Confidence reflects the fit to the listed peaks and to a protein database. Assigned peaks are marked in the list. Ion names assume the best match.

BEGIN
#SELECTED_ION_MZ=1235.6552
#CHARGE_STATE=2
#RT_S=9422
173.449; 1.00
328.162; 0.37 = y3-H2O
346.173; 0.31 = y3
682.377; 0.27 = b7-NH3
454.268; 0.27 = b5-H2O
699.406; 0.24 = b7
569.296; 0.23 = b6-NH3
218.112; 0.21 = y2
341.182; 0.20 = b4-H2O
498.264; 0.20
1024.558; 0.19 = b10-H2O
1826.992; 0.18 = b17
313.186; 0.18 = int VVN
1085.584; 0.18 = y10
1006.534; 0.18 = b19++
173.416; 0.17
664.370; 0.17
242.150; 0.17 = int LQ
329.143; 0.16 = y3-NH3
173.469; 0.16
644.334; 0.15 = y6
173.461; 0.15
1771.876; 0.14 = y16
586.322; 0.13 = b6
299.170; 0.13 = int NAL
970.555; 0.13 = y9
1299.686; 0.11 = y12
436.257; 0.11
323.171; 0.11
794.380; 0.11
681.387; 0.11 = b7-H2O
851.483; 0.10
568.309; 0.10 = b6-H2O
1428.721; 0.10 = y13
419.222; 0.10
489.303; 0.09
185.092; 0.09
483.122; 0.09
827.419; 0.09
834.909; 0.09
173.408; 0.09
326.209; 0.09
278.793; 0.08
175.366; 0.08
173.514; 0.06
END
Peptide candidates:
* GVTTLNIETLEDVDKVVNALQAQ (0.90)
PTMs: none
Calculated monoisotopic mass: 2469.2962 Da
Intensity explained: 58%
Cleavages seen: 10 of 22
Protein: Malonyl CoA-acyl carrier protein transacylase (fabD, C0CVZ3)
Protein positions: 286-308
Taxon: [Clostridium] asparagiforme
Order not fixed by the main ion series: G1-N6, E8-L10, D12-V13, K15-V17, N18-A19, A22-Q23

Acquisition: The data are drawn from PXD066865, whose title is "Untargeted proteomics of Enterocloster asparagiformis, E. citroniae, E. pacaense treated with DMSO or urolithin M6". Experimental condition: material: cell lysate; treatment: vehicle (DMSO); time: 4 h. Protease for the digest: trypsin. Spectrometer: Orbitrap Fusion.